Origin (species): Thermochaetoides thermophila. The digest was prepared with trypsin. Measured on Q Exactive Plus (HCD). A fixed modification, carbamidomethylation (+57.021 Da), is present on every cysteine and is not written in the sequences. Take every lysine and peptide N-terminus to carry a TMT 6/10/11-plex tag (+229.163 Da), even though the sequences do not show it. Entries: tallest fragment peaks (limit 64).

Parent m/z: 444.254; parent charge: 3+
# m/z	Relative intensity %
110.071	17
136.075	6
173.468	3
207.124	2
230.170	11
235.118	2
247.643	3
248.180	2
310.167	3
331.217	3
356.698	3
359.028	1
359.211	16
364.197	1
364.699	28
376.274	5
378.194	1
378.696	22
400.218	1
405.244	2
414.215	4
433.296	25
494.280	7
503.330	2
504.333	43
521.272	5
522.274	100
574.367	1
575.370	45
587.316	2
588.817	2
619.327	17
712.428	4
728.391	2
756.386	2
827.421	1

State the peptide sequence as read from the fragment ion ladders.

The 3+ precursor at m/z 444.254 corresponds to a neutral mass of 1329.740 Da.

We read the y series from the C-terminus, starting from water plus a proton (19.018):
y1 376.274: +357.256 = K(+229.16)
y2 433.296: +57.022 = G
y3 504.333: +71.037 = A
y4 575.370: +71.037 = A
y5 712.428: +137.058 = H
Final y -> MH+: 618.32 = a gap (residues unknown)

b ions read from the N-terminal end; the starting point is a proton (1.007):
b1 359.211: +358.204 = E with the terminal +229.16
b2 522.274: +163.063 = Y
b3 619.327: +97.053 = P
b4 756.386: +137.059 = H
b5 827.421: +71.035 = A
The last b ion falls 485.32 short of MH+ minus water, which corresponds to a gap (could be K(+229.16) + Q, in either order)

EYPHAAGK is the matched peptide, and its calculated mass is 1329.745 Da.

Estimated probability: 0.99
Explained peaks:
* 110.071 = immonium H
* 136.075 = immonium Y
* 207.124 = PH-CO internal
* 230.170 = cleaved tag
* 235.118 = PH internal
* 331.217 = a1+
* 359.211 = b1+
* 376.274 = y1+
* 378.696 = b4++
* 405.244 = y6++
* 414.215 = b5++
* 433.296 = y2+
* 494.280 = a2+
* 504.333 = y3+
* 522.274 = b2+
* 575.370 = y4+
* 619.327 = b3+
* 712.428 = y5+
* 728.391 = a4+
* 756.386 = b4+
* 827.421 = b5+